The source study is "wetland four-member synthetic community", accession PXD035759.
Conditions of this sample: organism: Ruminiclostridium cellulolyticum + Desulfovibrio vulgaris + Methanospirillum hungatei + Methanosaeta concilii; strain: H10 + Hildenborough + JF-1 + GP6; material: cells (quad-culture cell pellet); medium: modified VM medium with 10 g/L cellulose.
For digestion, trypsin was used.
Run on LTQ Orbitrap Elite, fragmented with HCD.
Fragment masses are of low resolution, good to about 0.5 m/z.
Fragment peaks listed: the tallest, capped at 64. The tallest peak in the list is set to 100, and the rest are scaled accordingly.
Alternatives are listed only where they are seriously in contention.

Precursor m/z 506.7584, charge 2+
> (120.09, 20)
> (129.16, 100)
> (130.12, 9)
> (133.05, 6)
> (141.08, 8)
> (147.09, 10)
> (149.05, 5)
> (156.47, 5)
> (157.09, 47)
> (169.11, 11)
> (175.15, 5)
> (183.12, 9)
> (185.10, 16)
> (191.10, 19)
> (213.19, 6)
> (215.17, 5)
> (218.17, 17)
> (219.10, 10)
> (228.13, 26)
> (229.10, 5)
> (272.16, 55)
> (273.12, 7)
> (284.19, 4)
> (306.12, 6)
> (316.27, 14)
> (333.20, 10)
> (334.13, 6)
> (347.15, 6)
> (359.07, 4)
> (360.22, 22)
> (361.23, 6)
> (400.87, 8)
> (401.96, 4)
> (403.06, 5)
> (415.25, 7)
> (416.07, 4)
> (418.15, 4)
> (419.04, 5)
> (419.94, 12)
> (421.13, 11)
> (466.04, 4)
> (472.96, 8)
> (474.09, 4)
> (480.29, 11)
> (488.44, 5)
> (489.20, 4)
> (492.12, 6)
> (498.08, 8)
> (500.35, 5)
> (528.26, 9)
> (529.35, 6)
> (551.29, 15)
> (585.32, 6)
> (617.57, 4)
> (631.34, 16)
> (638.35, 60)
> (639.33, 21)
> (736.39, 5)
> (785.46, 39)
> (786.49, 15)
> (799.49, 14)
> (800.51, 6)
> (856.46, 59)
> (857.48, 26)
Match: GVAFSAFDAK
Est. probability: 0.99
Chemical formula: C47H69N11O14; Share of listed intensity explained: 54%; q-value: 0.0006; Protein match: SpoIID/LytB domain protein (Ccel_0527, B8I6L7); Position in protein: 54-63
Assignments:
> (120.09, 20) = immonium F
> (129.16, 100) = a2
> (130.12, 9) = ?
> (133.05, 6) = ?
> (141.08, 8) = ?
> (147.09, 10) = y1
> (149.05, 5) = ?
> (156.47, 5) = ?
> (157.09, 47) = b2
> (169.11, 11) = ?
> (175.15, 5) = ?
> (183.12, 9) = ?
> (185.10, 16) = ?
> (191.10, 19) = ?
> (213.19, 6) = ?
> (215.17, 5) = ?
> (218.17, 17) = y2
> (219.10, 10) = ?
> (228.13, 26) = b3
> (229.10, 5) = ?
> (272.16, 55) = ?
> (273.12, 7) = ?
> (284.19, 4) = ?
> (306.12, 6) = ?
> (316.27, 14) = ?
> (333.20, 10) = y3
> (334.13, 6) = ?
> (347.15, 6) = a4
> (359.07, 4) = ?
> (360.22, 22) = ?
> (361.23, 6) = ?
> (400.87, 8) = ?
> (401.96, 4) = ?
> (403.06, 5) = ?
> (415.25, 7) = ?
> (416.07, 4) = ?
> (418.15, 4) = ?
> (419.04, 5) = ?
> (419.94, 12) = ?
> (421.13, 11) = ?
> (466.04, 4) = ?
> (472.96, 8) = ?
> (474.09, 4) = ?
> (480.29, 11) = y4
> (488.44, 5) = ?
> (489.20, 4) = ?
> (492.12, 6) = ?
> (498.08, 8) = ?
> (500.35, 5) = ?
> (528.26, 9) = ?
> (529.35, 6) = ?
> (551.29, 15) = y5
> (585.32, 6) = ?
> (617.57, 4) = ?
> (631.34, 16) = ?
> (638.35, 60) = y6
> (639.33, 21) = y6+i
> (736.39, 5) = ?
> (785.46, 39) = y7
> (786.49, 15) = y7+i
> (799.49, 14) = ?
> (800.51, 6) = ?
> (856.46, 59) = y8
> (857.48, 26) = y8+i